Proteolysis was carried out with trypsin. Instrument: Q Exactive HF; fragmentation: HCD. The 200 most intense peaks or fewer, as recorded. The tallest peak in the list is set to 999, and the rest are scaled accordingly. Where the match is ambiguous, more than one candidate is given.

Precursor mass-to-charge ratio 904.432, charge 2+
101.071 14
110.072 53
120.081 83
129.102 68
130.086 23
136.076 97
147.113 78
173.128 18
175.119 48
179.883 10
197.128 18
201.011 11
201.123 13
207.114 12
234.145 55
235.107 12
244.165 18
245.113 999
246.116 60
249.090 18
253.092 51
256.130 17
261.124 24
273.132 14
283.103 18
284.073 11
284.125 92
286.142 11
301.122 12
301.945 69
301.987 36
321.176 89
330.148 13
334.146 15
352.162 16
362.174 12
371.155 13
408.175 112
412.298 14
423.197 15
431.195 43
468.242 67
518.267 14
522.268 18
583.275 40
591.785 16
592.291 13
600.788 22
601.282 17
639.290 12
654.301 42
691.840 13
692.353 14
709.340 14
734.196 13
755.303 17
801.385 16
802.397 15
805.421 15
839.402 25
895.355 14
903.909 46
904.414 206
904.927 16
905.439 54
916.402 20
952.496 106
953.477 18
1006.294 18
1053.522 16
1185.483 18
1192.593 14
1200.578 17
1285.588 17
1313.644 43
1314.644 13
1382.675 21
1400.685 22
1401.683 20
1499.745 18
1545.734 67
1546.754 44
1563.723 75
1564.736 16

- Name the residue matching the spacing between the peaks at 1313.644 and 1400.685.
  The interval measures 87.041 and matches serine (S), residue mass 87.032.

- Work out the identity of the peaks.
  245.113 is y2 +PE | 408.175 is y3 +Y | 639.290 is b5 | 839.402 is b7 +SL | 952.496 is b8 +I | 1053.522 is b9 +T | 1200.578 is b10 +M(+15.99) | 600.788 is b10^2+ | 1313.644 is b11 +L | 1400.685 is b12 +S | 1563.723 is b13 +Y | 709.340 is y12-18^2+ | 468.242 is b8-17^2+ | 518.267 is b9-18^2+ | 591.785 is b10-18^2+ | 1382.675 is b12-18 | 691.840 is b12-18^2+ | 1499.745 is b13-64 | 1545.734 is b13-18 | 173.128 is int(SL-28) | 201.123 is int(SL) | 249.090 is int(TM(+15.99)) | 261.124 is int(M(+15.99)L) | 362.174 is int(ITM(+15.99)) | 101.071 is immonium Q | 110.072 is immonium H | 120.081 is immonium F | 136.076 is immonium Y | 246.116 is y2 13C | 592.291 is b10-18^2+ 13C | 1314.644 is b11 13C | 1401.683 is b12 13C | 1564.736 is b13 13C

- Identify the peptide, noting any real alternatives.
  FPQHESLITM(+15.99)LSYPE (secure)

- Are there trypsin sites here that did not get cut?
  Missed sites: 0.

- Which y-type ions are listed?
  y2 and y3.